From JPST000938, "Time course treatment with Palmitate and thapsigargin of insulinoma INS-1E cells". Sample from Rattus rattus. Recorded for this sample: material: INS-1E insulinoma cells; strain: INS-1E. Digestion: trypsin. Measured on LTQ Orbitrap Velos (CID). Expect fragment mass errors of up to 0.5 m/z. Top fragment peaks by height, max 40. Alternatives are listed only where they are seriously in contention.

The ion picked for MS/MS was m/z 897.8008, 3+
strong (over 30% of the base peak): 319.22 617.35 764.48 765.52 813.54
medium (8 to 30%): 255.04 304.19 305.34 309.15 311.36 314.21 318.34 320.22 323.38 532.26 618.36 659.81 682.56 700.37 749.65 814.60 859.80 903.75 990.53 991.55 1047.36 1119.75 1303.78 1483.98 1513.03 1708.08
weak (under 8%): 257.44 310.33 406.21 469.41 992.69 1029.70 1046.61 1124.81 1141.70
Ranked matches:
1. (+42.01)-M(+15.99)EPAGLEQILK(+304.21)ELLM(+15.99)PDTER, 90%
Modifications: acetylation on the N-terminus, oxidation on M1, an iTRAQ 8-plex tag on K11 and oxidation on M15; Monoisotopic mass: 2690.3814 Da; Error: -0.3 ppm; Matched intensity: 34%; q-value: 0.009; Neutral mass: 2690.381 Da
What each peak is:
ion	m/z
y2	304.19
y5	617.35
y5 2+	309.15
y6	764.48
y8	990.53
y9	1119.75
b2	319.22
b4-H2O	469.41
y5 M+1	618.36